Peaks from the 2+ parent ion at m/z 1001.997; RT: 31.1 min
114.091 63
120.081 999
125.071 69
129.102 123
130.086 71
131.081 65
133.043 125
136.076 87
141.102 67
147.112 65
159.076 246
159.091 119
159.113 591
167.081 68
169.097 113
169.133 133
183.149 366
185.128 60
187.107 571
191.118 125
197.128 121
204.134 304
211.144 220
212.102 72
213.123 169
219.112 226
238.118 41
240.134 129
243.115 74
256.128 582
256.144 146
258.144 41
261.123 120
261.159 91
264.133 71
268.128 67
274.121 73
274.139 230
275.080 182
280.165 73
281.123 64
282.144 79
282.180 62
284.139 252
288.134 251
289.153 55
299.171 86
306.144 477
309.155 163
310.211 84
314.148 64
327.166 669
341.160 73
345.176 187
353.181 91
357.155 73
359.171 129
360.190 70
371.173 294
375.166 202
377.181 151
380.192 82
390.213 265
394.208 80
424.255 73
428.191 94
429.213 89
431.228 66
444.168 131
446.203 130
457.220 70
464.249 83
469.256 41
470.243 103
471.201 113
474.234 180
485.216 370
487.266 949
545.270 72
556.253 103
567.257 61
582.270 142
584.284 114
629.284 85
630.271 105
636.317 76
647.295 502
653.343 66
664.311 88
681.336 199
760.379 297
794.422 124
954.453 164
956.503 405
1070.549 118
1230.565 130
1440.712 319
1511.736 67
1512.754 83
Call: SVSAFAPIC[Carbamidomethyl]NPVLC[Carbamidomethyl]PWGK
Confidence: 0.99
PTMs: carbamidomethylation on C9 and carbamidomethylation on C14 | Backbone bonds with an ion: 14 of 17
Interpreted peaks:
120.081 imm F
487.266 y4
327.166 b4-H2O
159.113 a2
256.128 b3-H2O
187.107 b2
647.295 y5
306.144 SAF internal
956.503 y8
485.216 PIC[Carbamidomethyl]N internal
183.149 PI-CO internal
1440.712 y12
204.134 y2
760.379 y6
371.173 PIC[Carbamidomethyl] internal
390.213 y3
284.139 PW internal
288.134 SAF-H2O internal
159.076 SA internal
274.139 b3
219.112 AF internal
211.144 PI internal
681.336 PIC[Carbamidomethyl]NPV internal
345.176 b4
275.080 C[Carbamidomethyl]N internal
474.234 b5-H2O
377.181 SAFA internal
256.144 PW-CO internal
582.270 PIC[Carbamidomethyl]NP internal
169.133 PV-CO internal
444.168 C[Carbamidomethyl]PW internal
1230.565 y10
240.134 VSA-H2O internal
133.043 imm C(cam)
191.118 AF-CO internal
129.102 y1-H2O
197.128 PV internal
159.091 imm W
1070.549 y9
169.097 b2-H2O
471.201 C[Carbamidomethyl]NPV internal
630.271 y5-NH3
470.243 y4-NH3
310.211 PVL internal
424.255 NPVL internal
341.160 PWG internal
274.121 IC[Carbamidomethyl] internal
212.102 NP internal
545.270 b6-H2O
130.086 y1-NH3
1511.736 y13
131.081 SA-CO internal
147.112 y1
282.180 API internal
258.144 VSA internal
469.256 y4-H2O

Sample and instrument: Material from Equus caballus was analysed. The protease used was trypsin. Data were collected on Q Exactive.